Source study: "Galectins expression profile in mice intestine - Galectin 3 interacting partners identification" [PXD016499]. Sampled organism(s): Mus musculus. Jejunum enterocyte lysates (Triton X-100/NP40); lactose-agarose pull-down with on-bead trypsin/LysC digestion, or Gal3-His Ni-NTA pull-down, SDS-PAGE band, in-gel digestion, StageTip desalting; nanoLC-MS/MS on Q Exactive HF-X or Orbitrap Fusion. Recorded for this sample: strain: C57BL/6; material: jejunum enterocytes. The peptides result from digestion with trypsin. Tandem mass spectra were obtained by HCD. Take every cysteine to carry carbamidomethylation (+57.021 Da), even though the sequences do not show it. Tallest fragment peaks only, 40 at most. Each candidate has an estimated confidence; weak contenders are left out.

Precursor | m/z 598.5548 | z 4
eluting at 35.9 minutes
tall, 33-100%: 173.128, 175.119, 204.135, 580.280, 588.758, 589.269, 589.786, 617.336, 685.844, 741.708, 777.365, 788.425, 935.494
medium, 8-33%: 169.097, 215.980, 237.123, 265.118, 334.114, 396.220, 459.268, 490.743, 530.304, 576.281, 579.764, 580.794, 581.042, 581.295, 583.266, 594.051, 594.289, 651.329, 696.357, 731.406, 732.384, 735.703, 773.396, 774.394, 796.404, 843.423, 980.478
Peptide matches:
1. APPRPYHTTPNSHFGTENVLR (0.90)
Mods: none; Formula: C106H159N33O31; Theoretical neutral mass: 2390.1880 Da; Explained intensity: 41%; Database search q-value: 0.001; Organism: Mus musculus; Peptide ends: one end was not made by the enzyme
Matched peaks:
169.097 → b2
175.119 → y1
580.794 → y20^4
581.042 → y20^4+i
581.295 → y20^4+2i
583.266 → internal-PNSHF
594.051 → prec-H2O^4
651.329 → b12-H2O^2
685.844 → y12^2
731.406 → y6
741.708 → y19^3
788.425 → y7
935.494 → y8